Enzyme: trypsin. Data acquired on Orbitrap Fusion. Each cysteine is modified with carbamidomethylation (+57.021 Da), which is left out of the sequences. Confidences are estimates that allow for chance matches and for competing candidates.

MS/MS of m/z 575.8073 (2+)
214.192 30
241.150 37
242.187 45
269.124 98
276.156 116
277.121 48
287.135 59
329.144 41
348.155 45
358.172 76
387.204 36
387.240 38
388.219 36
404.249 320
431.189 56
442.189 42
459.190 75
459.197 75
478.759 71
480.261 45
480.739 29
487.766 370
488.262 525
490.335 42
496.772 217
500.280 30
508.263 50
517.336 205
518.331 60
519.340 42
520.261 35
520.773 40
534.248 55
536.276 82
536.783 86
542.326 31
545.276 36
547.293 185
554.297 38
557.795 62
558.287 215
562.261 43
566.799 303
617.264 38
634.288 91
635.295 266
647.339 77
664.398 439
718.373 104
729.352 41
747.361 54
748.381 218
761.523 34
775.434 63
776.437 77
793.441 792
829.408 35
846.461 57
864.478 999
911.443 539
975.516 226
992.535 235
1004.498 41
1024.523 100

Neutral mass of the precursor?
Evaluating 2 × (m/z − 1.00728) gives 1149.600 Da.

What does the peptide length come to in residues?
Length: 10 residues.

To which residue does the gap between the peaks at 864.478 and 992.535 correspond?
Gap: 128.057 | Match: glutamine (Q) | Residue mass: 128.059

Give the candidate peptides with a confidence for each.
- GTQAEFLKEK (0.99)

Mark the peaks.
276.16 -> y2, 404.25 -> y3, 517.34 -> y4, 664.40 -> y5, 793.44 -> y6, 864.48 -> y7, 992.54 -> y8, 496.77 -> y8++, 547.29 -> y9++, 287.14 -> b3, 358.17 -> b4, 634.29 -> b6, 747.36 -> b7, 1004.50 -> b9, 775.43 -> y6-H2O, 388.22 -> y6-H2O++, 846.46 -> y7-H2O, 975.52 -> y8-NH3, 487.77 -> y8-H2O++, 488.26 -> y8-NH3++, 269.12 -> b3-H2O, 729.35 -> b7-H2O, 566.80 -> precursor-H2O++, 214.19 -> int(LK-CO), 242.19 -> int(LK), 329.14 -> int(QAE), 348.16 -> int(AEF)